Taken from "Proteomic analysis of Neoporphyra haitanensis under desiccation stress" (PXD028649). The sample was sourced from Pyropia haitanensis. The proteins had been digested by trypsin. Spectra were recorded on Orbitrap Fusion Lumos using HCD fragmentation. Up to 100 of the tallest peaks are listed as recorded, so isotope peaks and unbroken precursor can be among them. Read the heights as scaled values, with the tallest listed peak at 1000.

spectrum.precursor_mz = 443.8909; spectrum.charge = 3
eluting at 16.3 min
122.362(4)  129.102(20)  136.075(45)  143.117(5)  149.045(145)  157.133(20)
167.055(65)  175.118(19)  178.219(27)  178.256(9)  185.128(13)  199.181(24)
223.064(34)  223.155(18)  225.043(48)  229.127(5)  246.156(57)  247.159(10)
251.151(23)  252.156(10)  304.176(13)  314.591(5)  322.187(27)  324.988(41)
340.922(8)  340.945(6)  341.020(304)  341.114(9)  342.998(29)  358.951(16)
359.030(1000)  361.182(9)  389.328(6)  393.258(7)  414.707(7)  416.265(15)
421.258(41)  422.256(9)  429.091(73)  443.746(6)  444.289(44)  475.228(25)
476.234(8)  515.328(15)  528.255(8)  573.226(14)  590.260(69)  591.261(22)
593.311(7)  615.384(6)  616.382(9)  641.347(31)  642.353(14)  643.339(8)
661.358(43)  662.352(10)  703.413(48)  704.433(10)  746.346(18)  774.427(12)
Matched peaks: 590.260 y5, 246.156 y2, 136.075 imm Y, 421.258 b4, 641.347 b6, 322.187 b3, 475.228 y4, 251.151 b2, 591.261 y5 13C, 175.118 y1, 223.155 a2, 746.346 y7, 642.353 b6 13C, 573.226 y5-NH3, 304.176 b3-H2O, 247.159 y2 13C, 361.182 y3, 476.234 y4 13C, 229.127 y2-NH3
Top hit: HIAVYGVDNDAR
Est. probability: 99%
Bonds covered: 10 of 11
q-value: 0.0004
Protein: Uncharacterized protein (I4F81_011422, A0ACC3CG87)
Stretches of unproven order: H1-I2